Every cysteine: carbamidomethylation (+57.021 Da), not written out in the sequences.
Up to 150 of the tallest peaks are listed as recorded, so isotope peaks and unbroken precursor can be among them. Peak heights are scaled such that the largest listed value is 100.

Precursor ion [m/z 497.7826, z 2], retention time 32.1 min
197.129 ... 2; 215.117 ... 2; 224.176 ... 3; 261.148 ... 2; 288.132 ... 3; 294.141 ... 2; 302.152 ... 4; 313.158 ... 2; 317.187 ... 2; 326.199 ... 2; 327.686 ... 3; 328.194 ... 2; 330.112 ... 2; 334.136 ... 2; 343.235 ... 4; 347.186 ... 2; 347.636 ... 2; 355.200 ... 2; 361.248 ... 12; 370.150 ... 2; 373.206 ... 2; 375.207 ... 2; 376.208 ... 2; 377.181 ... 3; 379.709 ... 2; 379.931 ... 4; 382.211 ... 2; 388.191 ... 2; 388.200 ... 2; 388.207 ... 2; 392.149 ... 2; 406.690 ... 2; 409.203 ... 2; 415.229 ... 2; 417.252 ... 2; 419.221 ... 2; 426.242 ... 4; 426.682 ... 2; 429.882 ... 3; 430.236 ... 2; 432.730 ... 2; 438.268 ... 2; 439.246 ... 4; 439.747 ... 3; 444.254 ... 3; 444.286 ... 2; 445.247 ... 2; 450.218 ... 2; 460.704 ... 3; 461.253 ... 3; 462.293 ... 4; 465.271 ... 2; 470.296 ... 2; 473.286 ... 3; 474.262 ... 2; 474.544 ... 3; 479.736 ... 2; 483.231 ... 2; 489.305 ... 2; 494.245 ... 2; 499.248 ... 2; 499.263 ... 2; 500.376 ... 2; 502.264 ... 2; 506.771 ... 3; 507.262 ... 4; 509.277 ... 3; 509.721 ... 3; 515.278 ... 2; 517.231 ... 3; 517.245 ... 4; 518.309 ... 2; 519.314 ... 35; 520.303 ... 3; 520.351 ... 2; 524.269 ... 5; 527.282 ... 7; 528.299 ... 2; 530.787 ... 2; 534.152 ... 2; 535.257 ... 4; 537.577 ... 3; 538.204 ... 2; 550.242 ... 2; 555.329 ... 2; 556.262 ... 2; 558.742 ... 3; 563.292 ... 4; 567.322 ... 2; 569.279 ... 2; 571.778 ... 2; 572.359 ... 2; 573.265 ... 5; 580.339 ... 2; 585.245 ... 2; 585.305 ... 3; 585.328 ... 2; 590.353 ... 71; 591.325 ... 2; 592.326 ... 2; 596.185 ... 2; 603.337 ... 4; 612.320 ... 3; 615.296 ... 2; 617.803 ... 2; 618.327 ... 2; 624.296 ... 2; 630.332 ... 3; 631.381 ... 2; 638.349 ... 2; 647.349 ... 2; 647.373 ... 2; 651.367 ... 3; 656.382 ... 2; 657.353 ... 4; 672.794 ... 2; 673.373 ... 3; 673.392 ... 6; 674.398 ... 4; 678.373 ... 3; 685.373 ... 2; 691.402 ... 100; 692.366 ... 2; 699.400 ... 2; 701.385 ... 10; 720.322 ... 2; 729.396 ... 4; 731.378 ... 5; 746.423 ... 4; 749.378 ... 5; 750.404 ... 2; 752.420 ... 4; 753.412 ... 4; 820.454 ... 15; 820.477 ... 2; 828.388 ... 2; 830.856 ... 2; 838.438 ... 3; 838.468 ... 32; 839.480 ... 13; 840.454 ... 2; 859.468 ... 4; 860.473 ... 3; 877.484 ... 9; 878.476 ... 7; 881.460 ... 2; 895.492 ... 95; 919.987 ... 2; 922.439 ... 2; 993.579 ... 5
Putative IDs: {"VGFTAGTLTK": "99%"}
Modifications: none | Calculated monoisotopic mass: 993.5495 Da | Error: +1.2 ppm | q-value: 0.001 | Organism: Chryseobacterium nematophagum | Residues whose order the peaks leave open: L8-K10
Explained peaks: {"361.248": "y3", "462.293": "y4", "519.314": "y5", "590.353": "y6", "691.402": "y7", "838.468": "y8", "895.492": "y9", "343.235": "y3-H2O", "444.286": "y4-H2O", "673.392": "y7-H2O", "820.454": "y8-H2O", "877.484": "y9-H2O", "878.476": "y9-NH3", "439.246": "y9-H2O^2", "729.396": "b8-H2O", "377.181": "internal GFTA", "439.747": "y9-H2O^2 iso1", "674.398": "y7-H2O iso1"}

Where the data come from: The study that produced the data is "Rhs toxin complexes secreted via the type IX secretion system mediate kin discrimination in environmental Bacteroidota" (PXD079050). The sample was sourced from Chryseobacterium nematophagum. Recorded for this sample: material: culture supernatant (secreted proteins); time: overnight culture; extract: TCA precipitation. Proteolytic enzyme: trypsin. Instrument for these spectra: timsTOF HT.